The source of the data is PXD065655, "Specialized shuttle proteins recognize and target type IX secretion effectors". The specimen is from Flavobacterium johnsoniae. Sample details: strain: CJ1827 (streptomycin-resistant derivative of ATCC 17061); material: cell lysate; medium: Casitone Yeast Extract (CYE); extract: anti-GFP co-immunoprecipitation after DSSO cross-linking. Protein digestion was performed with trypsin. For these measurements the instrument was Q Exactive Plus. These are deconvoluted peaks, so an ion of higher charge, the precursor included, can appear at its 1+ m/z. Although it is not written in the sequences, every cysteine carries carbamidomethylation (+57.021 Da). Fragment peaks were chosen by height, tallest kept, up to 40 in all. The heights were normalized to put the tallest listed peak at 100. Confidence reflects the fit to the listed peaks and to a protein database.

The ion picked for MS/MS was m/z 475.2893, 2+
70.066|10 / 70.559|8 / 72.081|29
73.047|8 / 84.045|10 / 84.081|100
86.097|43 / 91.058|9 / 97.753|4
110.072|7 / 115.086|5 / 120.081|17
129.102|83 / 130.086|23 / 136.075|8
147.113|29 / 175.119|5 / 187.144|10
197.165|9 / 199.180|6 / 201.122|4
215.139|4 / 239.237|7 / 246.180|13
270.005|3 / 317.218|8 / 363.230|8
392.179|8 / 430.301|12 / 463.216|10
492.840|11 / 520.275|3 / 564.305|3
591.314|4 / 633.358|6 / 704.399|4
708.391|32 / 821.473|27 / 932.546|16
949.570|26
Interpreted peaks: {"y1": 147.113, "y2": 246.180, "y3": 317.218, "y4": 430.301, "y6": 708.391, "y7": 821.473, "b4": 520.275, "b5": 633.358, "b6": 704.399, "y1-H2O": 129.102, "y1-NH3": 130.086, "precursor": 949.570, "int. LYD": 392.179, "int. YDIA": 463.216, "imm V": 72.081, "imm K-NH3": 84.081, "imm L/I": 86.097, "imm Y": 136.075}
Peptide call: KLYDIAVK
Confidence: confident
Alternatives: none
Modifications: none | Molecular formula: C45H76N10O12 | Precursor error: -0.4 ppm | Intensity explained: 73% | Cleavages seen: 6 of 7 | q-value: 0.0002 | Precursor neutral mass: 948.564 Da